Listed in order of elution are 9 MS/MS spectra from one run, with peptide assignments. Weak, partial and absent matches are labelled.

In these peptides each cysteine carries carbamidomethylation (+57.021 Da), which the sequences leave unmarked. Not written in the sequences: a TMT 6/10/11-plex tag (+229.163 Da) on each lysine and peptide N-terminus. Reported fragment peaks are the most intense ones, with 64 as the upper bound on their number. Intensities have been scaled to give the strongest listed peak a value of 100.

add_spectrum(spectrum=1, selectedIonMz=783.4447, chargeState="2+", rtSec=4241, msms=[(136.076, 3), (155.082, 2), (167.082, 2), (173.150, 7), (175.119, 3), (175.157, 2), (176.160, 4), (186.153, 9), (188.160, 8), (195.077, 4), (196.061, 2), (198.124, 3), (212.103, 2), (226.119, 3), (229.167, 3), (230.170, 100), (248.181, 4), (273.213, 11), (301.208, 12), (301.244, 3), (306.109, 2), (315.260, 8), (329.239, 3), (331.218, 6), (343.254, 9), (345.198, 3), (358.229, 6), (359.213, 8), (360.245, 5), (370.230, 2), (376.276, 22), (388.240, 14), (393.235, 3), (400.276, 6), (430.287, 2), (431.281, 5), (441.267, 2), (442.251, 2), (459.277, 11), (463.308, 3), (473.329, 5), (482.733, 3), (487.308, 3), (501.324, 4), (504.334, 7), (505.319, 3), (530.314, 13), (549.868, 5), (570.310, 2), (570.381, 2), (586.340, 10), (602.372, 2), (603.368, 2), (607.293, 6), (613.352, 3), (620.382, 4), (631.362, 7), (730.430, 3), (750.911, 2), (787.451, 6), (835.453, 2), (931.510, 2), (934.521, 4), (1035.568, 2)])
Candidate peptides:
  ASAATFGPEQK picked at isotope +1 (99%)
Stretches of unproven order: P8-E9
Annotation: 230.17 = intact tag; 273.21 = a(1); 301.21 = b(1); 360.25 = a(2); 370.23 = b(2)-H2O; 376.28 = y(1); 388.24 = b(2); 431.28 = a(3); 441.27 = b(3)-H2O; 459.28 = b(3); 487.31 = y(2)-NH3; 504.33 = y(2); 530.31 = b(4); 603.37 = a(5); 613.35 = b(5)-H2O; 631.36 = b(5); 730.43 = y(4); 787.45 = y(5); 835.45 = b(7); 934.52 = y(6); 1035.57 = y(7)

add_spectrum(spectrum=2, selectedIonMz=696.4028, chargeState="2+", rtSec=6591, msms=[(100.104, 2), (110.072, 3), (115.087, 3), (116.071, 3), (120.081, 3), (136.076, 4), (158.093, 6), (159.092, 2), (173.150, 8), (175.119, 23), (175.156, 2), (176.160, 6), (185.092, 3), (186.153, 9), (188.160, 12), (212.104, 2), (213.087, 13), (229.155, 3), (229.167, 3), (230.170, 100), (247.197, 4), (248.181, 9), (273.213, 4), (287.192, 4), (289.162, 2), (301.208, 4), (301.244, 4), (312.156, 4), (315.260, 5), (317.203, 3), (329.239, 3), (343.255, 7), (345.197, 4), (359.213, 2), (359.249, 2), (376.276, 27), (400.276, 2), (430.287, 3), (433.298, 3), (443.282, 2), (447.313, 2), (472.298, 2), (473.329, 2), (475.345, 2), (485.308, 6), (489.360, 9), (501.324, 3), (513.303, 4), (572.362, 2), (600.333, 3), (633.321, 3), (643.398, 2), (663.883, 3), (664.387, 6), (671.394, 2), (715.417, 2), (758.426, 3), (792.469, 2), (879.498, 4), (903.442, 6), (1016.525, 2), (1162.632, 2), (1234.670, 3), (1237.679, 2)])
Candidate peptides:
  PWSSSEIK (95%)
Precursor mass error: +3.5 ppm; Stretches of unproven order: P1-W2, S4-E6
Annotation: 159.09 = W immonium; 230.17 = intact tag; 359.25 = y(1)-NH3; 376.28 = y(1); 485.31 = a(2); 489.36 = y(2); 513.30 = b(2); 600.33 = b(3); 792.47 = y(5); 879.50 = y(6); 903.44 = b(6); 1016.53 = b(7)

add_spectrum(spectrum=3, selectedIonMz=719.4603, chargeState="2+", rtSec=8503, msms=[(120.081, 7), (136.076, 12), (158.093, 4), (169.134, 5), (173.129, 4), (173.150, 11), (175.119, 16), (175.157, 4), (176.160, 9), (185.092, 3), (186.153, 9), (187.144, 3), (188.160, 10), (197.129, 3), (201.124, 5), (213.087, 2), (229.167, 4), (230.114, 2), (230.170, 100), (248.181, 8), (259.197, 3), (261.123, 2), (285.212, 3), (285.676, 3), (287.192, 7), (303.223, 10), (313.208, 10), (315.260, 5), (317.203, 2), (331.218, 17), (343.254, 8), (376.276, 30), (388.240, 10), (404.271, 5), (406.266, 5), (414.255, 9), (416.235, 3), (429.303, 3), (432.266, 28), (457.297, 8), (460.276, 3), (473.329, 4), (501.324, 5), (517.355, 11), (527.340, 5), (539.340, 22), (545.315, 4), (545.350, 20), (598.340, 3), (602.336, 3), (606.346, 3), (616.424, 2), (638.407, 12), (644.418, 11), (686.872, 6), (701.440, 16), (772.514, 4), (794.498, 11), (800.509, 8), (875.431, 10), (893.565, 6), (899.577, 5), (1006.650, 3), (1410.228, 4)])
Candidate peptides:
  TTIVGVVYK (99%)
Precursor mass error: +3.6 ppm; Stretches of unproven order: none
Annotation: 136.08 = Y immonium; 230.17 = intact tag; 303.22 = a(1); 331.22 = b(1); 376.28 = y(1); 404.27 = a(2); 414.26 = b(2)-H2O; 432.27 = b(2); 517.36 = a(3); 527.34 = b(3)-H2O; 539.34 = y(2); 545.35 = b(3); 616.42 = a(4); 638.41 = y(3); 644.42 = b(4); 701.44 = b(5); 772.51 = a(6); 794.50 = y(5); 800.51 = b(6); 893.57 = y(6); 899.58 = b(7); 1006.65 = y(7)

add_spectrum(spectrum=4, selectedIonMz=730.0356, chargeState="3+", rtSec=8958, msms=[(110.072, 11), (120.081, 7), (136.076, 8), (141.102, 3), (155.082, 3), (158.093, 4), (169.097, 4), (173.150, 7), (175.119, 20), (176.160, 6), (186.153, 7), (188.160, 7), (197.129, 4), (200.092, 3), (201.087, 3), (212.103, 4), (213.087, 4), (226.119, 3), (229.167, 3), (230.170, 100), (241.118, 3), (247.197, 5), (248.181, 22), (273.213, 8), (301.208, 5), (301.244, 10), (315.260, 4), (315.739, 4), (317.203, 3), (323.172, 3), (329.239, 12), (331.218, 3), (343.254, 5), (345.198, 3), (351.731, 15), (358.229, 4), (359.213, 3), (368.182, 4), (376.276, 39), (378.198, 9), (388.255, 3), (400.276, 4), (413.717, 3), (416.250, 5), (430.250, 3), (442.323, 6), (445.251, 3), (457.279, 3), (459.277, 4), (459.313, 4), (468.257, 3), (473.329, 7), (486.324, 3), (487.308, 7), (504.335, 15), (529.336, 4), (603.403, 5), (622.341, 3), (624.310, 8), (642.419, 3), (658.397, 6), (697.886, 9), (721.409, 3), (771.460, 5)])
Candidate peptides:
  AGRPCPSSGGEASASGAAGRR (35%)
Annotation: 158.09 = y(1)-NH3; 175.12 = y(1); 230.17 = intact tag; 273.21 = a(1); 301.21 = b(1); 331.22 = y(2); 358.23 = b(2); 459.28 = y(4)

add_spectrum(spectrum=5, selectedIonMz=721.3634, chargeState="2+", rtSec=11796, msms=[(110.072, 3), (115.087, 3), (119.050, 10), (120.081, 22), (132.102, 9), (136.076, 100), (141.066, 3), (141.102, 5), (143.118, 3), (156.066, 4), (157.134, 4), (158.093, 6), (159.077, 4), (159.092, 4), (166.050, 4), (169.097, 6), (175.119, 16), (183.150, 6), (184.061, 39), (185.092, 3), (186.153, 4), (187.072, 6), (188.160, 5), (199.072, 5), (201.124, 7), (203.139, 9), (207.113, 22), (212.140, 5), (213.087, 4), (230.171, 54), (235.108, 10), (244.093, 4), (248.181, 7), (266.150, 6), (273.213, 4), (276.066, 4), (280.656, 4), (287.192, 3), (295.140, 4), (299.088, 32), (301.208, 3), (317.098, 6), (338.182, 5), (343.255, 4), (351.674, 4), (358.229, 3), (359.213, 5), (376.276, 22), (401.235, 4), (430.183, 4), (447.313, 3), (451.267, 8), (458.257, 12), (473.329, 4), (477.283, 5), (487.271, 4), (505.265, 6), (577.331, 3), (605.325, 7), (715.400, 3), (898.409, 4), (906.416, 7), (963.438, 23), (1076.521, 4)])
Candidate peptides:
  GNGFDADGLYAL (99%)
Precursor mass error: +2.4 ppm; Stretches of unproven order: D5-D7
Annotation: 120.08 = F immonium; 132.10 = y(1); 136.08 = Y immonium; 203.14 = y(2); 230.17 = intact tag; 244.09 = int. ADG; 287.19 = b(1); 401.24 = b(2); 458.26 = b(3); 577.33 = a(4); 605.33 = b(4); 906.42 = b(7); 963.44 = b(8); 1076.52 = b(9)

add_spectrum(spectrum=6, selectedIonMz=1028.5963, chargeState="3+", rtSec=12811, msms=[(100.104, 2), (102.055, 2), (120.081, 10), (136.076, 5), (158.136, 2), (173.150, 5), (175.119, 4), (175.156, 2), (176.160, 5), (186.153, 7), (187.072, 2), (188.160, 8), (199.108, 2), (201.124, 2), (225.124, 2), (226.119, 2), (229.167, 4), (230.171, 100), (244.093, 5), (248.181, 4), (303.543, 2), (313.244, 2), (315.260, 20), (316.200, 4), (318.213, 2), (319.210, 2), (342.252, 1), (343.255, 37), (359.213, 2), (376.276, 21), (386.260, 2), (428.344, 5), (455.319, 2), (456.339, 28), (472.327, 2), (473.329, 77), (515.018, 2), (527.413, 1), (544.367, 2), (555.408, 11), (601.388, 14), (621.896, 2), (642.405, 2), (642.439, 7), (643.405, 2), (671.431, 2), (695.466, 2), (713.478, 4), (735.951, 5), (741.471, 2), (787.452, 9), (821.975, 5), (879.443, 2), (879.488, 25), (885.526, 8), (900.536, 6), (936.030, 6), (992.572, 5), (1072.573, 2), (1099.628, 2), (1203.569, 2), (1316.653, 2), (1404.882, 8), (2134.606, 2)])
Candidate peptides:
  LLVSAGDKVEGDDLLAQIGEGAPK picked at isotope +1 (99%)
Stretches of unproven order: G6-D7, G11-D12, A16-Q17, G19-E20
Annotation: 102.06 = E immonium; 187.07 = int. EG; 226.12 = int. GAP; 230.17 = intact tag; 244.09 = int. AGD; 315.26 = a(1); 343.26 = b(1); 376.28 = y(1); 428.34 = a(2); 455.32 = y(2)-H2O; 456.34 = b(2); 473.33 = y(2); 527.41 = a(3); 544.37 = y(3); 555.41 = b(3); 601.39 = y(4); 621.90 = b(8) 2+; 642.44 = b(4); 671.43 = b(9) 2+; 695.47 = b(5)-H2O; 713.48 = b(5); 735.95 = b(10) 2+; 787.45 = y(6); 821.98 = b(12) 2+; 879.49 = b(13) 2+; 885.53 = b(7); 900.54 = y(7); 936.03 = b(14) 2+; 992.57 = b(15) 2+; 1099.63 = y(9)

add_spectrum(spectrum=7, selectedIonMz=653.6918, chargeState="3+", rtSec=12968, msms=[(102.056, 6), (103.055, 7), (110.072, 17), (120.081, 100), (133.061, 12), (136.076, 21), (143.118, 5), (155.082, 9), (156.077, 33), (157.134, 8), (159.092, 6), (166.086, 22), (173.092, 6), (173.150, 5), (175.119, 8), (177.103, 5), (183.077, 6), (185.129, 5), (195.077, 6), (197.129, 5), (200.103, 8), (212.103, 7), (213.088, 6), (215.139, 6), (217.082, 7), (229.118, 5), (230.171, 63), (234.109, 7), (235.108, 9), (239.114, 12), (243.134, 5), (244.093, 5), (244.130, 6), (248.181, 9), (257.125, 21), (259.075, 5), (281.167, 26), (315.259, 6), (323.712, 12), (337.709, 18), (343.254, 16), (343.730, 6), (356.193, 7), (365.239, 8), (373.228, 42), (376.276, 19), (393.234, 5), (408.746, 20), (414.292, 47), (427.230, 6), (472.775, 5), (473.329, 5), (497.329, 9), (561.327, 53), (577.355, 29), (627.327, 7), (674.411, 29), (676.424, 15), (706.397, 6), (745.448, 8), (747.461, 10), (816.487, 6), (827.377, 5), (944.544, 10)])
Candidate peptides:
  LAM(ox)IAAAGFLAQEAVTH (99%)
Precursor mass error: +1.9 ppm; Stretches of unproven order: A7-G8, F9-E13
Annotation: 102.06 = E immonium; 110.07 = H immonium; 120.08 = F immonium; 156.08 = y(1); 157.13 = int. IA-CO; 185.13 = int. IA; 200.10 = int. AQ; 230.17 = intact tag; 239.11 = y(2)-H2O; 257.13 = y(2); 315.26 = a(1); 343.25 = b(1); 356.19 = y(3); 414.29 = b(2); 427.23 = y(4); 497.33 = b(3)-CH4SO; 561.33 = b(3); 674.41 = b(4); 745.45 = b(5); 816.49 = b(6); 944.54 = b(8)

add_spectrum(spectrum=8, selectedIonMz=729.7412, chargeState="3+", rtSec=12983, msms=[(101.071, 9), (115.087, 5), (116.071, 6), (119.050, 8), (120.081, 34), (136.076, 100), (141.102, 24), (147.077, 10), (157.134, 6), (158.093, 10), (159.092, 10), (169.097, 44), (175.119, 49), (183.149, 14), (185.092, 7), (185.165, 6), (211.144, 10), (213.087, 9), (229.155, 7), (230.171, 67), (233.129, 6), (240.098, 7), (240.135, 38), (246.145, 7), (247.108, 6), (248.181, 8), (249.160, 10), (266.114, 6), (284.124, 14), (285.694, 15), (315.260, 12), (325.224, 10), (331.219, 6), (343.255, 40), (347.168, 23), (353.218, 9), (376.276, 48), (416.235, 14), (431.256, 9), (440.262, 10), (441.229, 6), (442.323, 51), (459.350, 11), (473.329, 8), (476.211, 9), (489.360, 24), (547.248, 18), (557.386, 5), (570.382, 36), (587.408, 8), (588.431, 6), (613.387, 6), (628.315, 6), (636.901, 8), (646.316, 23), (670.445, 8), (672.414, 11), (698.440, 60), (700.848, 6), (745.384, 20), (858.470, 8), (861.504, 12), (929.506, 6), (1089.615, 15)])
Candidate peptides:
  LVQQYLDPAAIVVAEGDR picked at isotope +1 (99%)
Stretches of unproven order: L6-D7, P8-A9, G16-D17
Annotation: 101.07 = Q immonium; 136.08 = Y immonium; 141.10 = int. PA-CO; 158.09 = y(1)-NH3; 169.10 = int. PA; 175.12 = y(1); 185.09 = int. DP-CO; 213.09 = int. DP; 230.17 = intact tag; 240.14 = int. PAA; 284.12 = int. DPA; 315.26 = a(1); 343.26 = b(1); 347.17 = y(3); 353.22 = int. PAAI; 442.32 = b(2); 476.21 = y(4); 547.25 = y(5); 570.38 = b(3); 646.32 = y(6); 670.45 = a(4); 698.44 = b(4); 745.38 = y(7); 858.47 = y(8); 861.50 = b(5); 929.51 = y(9); 1089.62 = b(7)

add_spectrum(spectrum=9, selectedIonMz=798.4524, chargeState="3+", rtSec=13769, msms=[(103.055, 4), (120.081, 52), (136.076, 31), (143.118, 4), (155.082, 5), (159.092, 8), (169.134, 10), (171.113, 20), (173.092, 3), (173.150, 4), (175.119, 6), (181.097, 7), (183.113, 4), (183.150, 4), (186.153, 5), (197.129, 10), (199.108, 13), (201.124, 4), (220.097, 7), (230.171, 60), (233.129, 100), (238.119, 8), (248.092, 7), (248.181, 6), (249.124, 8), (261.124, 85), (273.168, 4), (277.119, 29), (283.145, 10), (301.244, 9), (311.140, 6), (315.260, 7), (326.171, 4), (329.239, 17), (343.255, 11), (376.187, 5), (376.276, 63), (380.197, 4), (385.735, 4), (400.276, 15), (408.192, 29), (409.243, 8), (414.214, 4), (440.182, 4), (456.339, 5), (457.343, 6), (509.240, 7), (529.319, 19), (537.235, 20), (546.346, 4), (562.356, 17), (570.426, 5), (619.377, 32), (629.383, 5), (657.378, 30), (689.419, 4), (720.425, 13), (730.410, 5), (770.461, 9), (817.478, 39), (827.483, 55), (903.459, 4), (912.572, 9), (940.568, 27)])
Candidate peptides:
  VAEQLGIPYFEVPTGWK picked at isotope +1 (99%)
Stretches of unproven order: P8-V12
Annotation: 120.08 = F immonium; 136.08 = Y immonium; 143.12 = int. LG-CO; 159.09 = W immonium; 169.13 = int. VP-CO; 171.11 = int. LG; 181.10 = int. PT-H2O; 197.13 = int. VP; 199.11 = int. PT; 230.17 = intact tag; 233.13 = int. PY-CO; 249.12 = int. FE-CO; 261.12 = int. PY; 273.17 = y(2)-NH3 2+; 277.12 = int. FE; 283.15 = int. YF-CO; 301.24 = a(1); 311.14 = int. YF; 326.17 = int. EVP; 329.24 = b(1); 376.19 = int. FEV; 376.28 = y(1); 400.28 = b(2); 408.19 = int. PYF; 409.24 = y(5) 2+; 440.18 = int. YFE; 529.32 = b(3); 537.24 = int. PYFE; 562.36 = y(2); 619.38 = y(3); 629.38 = a(4); 657.38 = b(4); 720.43 = y(4); 770.46 = b(5); 817.48 = y(5); 827.48 = b(6); 912.57 = a(7); 940.57 = b(7)

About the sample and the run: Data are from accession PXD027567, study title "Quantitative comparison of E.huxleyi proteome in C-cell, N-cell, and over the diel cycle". Species of origin: Emiliania huxleyi. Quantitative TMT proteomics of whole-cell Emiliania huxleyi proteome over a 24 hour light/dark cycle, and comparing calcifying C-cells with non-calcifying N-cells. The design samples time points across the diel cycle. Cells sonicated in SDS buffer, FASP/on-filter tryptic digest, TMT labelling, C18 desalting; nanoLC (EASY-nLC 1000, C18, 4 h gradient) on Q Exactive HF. Protein digestion was performed with trypsin. MS2 spectra: HCD, acquired on Q Exactive HF.